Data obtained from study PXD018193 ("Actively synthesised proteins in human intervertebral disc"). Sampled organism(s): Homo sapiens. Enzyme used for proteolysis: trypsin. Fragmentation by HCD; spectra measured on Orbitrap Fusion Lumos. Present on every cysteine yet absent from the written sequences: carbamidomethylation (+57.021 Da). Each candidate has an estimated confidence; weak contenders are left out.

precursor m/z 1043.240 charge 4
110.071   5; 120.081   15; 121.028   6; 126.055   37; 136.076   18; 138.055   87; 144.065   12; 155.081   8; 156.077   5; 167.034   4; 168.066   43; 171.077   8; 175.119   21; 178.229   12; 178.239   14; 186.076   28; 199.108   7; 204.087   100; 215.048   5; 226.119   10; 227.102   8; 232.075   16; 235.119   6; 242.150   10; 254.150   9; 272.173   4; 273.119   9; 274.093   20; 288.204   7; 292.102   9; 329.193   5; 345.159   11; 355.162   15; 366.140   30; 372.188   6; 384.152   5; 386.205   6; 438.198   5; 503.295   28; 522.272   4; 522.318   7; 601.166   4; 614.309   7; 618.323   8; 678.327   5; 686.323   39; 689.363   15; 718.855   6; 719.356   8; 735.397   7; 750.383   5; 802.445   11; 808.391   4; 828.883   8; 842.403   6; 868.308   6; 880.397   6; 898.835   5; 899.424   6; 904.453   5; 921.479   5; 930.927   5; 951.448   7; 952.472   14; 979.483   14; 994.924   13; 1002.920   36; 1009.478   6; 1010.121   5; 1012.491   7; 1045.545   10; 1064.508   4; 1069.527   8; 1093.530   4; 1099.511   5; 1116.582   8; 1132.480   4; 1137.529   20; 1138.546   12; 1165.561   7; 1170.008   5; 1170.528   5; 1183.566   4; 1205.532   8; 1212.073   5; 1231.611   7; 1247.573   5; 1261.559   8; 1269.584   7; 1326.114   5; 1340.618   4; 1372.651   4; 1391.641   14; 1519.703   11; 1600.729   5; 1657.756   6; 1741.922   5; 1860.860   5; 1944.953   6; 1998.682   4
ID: not identified
Neutral mass: 4168.931 Da